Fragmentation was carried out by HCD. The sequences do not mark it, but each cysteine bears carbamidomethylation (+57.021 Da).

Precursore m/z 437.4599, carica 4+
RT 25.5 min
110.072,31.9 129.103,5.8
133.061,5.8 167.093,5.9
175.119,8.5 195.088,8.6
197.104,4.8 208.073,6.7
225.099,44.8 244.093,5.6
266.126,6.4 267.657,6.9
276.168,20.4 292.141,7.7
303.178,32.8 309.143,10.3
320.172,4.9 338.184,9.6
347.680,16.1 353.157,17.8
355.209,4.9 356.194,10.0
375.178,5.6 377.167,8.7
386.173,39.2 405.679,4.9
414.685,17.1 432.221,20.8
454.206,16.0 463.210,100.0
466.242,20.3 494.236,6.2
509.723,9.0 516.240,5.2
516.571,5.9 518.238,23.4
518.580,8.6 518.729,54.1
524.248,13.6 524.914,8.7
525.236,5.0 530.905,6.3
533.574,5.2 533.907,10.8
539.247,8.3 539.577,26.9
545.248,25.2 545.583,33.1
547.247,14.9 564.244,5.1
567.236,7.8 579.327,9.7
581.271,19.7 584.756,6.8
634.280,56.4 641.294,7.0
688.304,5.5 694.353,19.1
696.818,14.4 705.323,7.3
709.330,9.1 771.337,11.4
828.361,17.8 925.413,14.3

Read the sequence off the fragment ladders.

Precursor (4+) at m/z 437.4599: neutral mass 1745.810 Da.

y series read C-terminus first; origin at water plus a proton (19.018):
y1 175.119: +156.101 = R
y2 303.178: +128.059 = Q
y3 432.221: +129.043 = E
y4 547.247: +115.026 = D
y5 634.280: +87.033 = S
y6 771.337: +137.057 = H
y7 828.361: +57.024 = G
y8 925.413: +97.052 = P
MH+ exceeds the last y ion by 821.40, corresponding to a gap, left open

From a start of one proton (1.007), the b ions read from the N-terminal end:
b? 338.184: +337.177 = a gap, left open
b? 466.242: +128.058 = Q
b? 579.327: +113.085 = L/I
b? 694.353: +115.026 = D

Between the cleavages of b 694.353 and y 925.413, by the precursor mass: 128.06 = Q

Partial sequence: {337.177}QLDQPGHSDEQR. Each L may be isoleucine.

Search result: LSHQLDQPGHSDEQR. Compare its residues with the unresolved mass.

Gap 337.177 -> LSH (337.175)
Peptide mass: 1745.808 Da (calculated).

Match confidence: 99%
Peaks accounted for: 110.072 [Imm-H] | 167.093 [int(GH-CO)] | 175.119 [y1] | 195.088 [int(GH)] | 197.104 [int(SH-CO)] | 225.099 [int(SH)] | 244.093 [int(DQ)] | 266.126 [int(HQ)] | 292.141 [int(PGH)] | 303.178 [y2] | 309.143 [y8^3+] | 320.172 [b3-H2O] | 338.184 [b3] | 347.680 [b6^2+] | 353.157 [int(SHQ)] | 377.167 [y6-H2O^2+] | 386.173 [y6^2+] | 405.679 [y7-H2O^2+] | 414.685 [y7^2+] | 432.221 [y3] | 454.206 [y8-H2O^2+] | 463.210 [y8^2+] | 466.242 [b4] | 494.236 [int(HQLD)] | 516.240 [y13^3+] | 516.571 [y13^3+ isotope] | 518.238 [y9-H2O^2+] | 518.729 [y9-NH3^2+] | 545.248 [y14^3+] | 545.583 [y14^3+ isotope] | 547.247 [y4] | 579.327 [b5] | 584.756 [y10^2+] | 634.280 [y5] | 641.294 [y11^2+] | 694.353 [b6] | 696.818 [y12-NH3^2+] | 705.323 [y12^2+] | 771.337 [y6] | 828.361 [y7] | 925.413 [y8]